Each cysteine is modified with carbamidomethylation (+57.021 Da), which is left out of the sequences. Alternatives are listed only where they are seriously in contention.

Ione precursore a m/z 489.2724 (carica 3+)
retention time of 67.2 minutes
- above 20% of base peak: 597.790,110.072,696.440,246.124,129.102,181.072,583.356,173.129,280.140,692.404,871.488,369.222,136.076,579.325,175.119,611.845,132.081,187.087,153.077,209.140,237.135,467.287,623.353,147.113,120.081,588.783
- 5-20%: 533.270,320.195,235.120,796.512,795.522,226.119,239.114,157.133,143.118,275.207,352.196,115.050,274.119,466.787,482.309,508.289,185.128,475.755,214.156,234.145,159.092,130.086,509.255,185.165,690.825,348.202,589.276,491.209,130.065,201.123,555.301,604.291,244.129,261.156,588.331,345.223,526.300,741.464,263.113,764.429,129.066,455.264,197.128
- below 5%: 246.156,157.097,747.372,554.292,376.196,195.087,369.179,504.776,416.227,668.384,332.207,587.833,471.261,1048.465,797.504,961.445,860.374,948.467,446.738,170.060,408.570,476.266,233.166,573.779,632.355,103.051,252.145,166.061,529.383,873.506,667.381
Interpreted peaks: 110.072 -> imm H, 129.102 -> y1-H2O, 871.488 -> y8, 611.845 -> y11^2, 147.113 -> y1, 226.119 -> b2-H2O, 275.207 -> y2, 130.086 -> y1-NH3, 555.301 -> y10^2, 244.129 -> b2, 504.776 -> y9^2, 668.384 -> y12^2, 103.051 -> a1
Candidates, best first:
1. (carb)-SLLTHPEAAIDKK	0.35

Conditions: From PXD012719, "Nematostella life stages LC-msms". Sample species: Nematostella vectensis. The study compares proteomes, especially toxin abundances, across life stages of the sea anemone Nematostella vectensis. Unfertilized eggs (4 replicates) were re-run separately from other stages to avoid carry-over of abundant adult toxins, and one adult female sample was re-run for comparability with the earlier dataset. The protease used was trypsin. Spectra were acquired by HCD fragmentation; the instrument was Q Exactive.